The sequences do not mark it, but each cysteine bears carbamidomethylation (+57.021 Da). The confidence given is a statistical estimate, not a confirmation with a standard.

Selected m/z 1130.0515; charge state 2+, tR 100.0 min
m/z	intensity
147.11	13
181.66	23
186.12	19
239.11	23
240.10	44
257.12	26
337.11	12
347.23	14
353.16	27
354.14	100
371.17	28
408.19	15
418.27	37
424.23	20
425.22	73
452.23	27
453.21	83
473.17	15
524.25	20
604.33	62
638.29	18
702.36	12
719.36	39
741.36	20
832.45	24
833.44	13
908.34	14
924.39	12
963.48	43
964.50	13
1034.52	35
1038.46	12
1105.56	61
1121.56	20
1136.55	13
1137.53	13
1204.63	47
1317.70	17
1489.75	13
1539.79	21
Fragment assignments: [(354.14, "b3-17"), (453.21, "b4-17"), (604.33, "y6"), (1105.56, "y11"), (1204.63, "y12"), (240.10, "b2-17"), (963.48, "y9"), (719.36, "y7"), (418.27, "y4"), (1034.52, "y10"), (371.17, "b3"), (353.16, "b3-18"), (452.23, "b4-18"), (257.12, "b2"), (832.45, "y8"), (239.11, "b2-18"), (524.25, "b5-17"), (638.29, "b6-18"), (1317.70, "y13"), (347.23, "y3"), (1137.53, "b11-17"), (1489.75, "y15"), (147.11, "y1"), (924.39, "b9-18")]
Candidates, best first:
#1 QQNVADNGDIVAAMIDGEATVK (confidence 0.99)
Mods: none
Order not fixed by the main ion series: V4-N7, G8-D9, G17-E18, T20-V21

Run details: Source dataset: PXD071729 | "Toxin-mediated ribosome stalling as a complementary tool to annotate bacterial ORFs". Organism: Mycobacterium tuberculosis H37Rv. Proteins were proteolysed with trypsin. Mass spectrometer used: Orbitrap Eclipse.